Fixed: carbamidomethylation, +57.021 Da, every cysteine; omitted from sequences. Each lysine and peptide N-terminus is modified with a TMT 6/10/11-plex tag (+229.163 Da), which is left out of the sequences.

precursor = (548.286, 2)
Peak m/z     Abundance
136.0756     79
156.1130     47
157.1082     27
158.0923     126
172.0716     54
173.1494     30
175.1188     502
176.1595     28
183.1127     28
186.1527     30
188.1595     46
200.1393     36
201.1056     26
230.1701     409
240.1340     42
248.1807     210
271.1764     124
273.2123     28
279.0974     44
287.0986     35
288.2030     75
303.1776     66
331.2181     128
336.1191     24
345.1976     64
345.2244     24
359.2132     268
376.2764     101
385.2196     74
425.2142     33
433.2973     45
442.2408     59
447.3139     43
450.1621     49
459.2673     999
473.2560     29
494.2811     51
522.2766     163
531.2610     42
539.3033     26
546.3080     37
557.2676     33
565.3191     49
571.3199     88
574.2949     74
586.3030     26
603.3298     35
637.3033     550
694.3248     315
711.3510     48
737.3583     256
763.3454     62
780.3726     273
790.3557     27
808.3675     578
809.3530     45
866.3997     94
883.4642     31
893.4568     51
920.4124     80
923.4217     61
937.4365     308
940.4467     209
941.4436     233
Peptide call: EYDGNIR - firm
PTMs: only the fixed ones | Explained intensity: 69% | Bond coverage: 6 of 6 | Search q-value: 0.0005 | Protein: Dual E2 ubiquitin-conjugating enzyme/E3 ubiquitin-protein ligase BIRC6 (Birc6, A0A0G2JZ53) | Position in protein: 4818-4824 | Protein's organism: Rattus norvegicus | Measured neutral mass: 1094.557 Da
Assigned peaks: {"y4": 459.2673, "b5": 808.3675, "b3": 637.3033, "y1": 175.1188, "tag ion": 230.1701, "b4": 694.3248, "a5": 780.3726, "b1": 359.2132, "y6": 737.3583, "b2": 522.2766, "a1": 331.2181, "y1-NH3": 158.0923, "y2-NH3": 271.1764, "imm. Y": 136.0756, "y2": 288.2030, "y3-NH3": 385.2196, "y5": 574.2949, "y4-NH3": 442.2408, "int. GN": 172.0716, "a2": 494.2811, "int. YDGN": 450.1621, "int. YD": 279.0974, "int. DGN": 287.0986, "y5-NH3": 557.2676, "b5-H2O": 790.3557, "y1-H2O": 157.1082, "int. YDG": 336.1191}

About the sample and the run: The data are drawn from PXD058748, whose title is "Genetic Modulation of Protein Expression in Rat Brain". Organism of origin: Rattus norvegicus. The protease used was trypsin. The fragmentation method was HCD, and the measurements were made on Orbitrap Fusion.